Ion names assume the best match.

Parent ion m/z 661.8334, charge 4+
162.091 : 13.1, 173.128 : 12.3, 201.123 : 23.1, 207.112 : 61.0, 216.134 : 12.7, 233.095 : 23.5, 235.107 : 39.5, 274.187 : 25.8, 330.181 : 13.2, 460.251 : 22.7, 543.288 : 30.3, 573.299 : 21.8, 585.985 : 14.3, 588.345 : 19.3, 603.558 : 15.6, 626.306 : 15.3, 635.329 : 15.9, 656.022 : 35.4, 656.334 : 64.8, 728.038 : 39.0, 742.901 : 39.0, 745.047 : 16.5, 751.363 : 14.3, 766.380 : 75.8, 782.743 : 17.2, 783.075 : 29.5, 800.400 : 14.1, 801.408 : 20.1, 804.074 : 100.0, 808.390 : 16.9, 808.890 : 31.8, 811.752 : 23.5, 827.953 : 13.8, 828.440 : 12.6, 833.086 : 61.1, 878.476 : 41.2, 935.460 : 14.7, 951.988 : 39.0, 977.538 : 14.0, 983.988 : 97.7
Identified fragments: {"274.187": "y(2)", "460.251": "y(4)", "588.345": "y(5)", "977.538": "y(8)", "935.460": "y(15)(2+)", "983.988": "y(16)(2+)", "656.334": "y(16)(3+)", "728.038": "y(18)(3+)", "766.380": "y(19)(3+)", "804.074": "y(20)(3+)", "833.086": "y(21)(3+)", "235.107": "b(2)", "951.988": "y(16)-CH4SO(2+)", "330.181": "b(3)-H2O", "207.112": "a(2)", "173.128": "SL-CO internal", "201.123": "SL internal", "216.134": "SK internal"}
Best hit: FSLDSKPPKM[Oxidation]DNYQEFLKGEVR
Conf.: good, 90%
Other candidates: -
Calculated monoisotopic mass: 2643.3003 Da; Backbone bonds with an ion: 10 of 21; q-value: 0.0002; Source protein: Pyruvate:ferredoxin oxidoreductase (nifJ, A0A3E2VL12); Organism: Enterocloster citroniae; Observed mass: 2643.304 Da

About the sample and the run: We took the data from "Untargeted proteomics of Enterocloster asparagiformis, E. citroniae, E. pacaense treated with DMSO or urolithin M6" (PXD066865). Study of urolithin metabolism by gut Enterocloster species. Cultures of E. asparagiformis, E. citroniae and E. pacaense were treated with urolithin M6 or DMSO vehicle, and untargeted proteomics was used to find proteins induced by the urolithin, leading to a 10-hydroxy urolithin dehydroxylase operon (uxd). Sample conditions: material: cell lysate; treatment: vehicle (DMSO); time: 4 h. Digested with trypsin. The measurements were made on Orbitrap Fusion.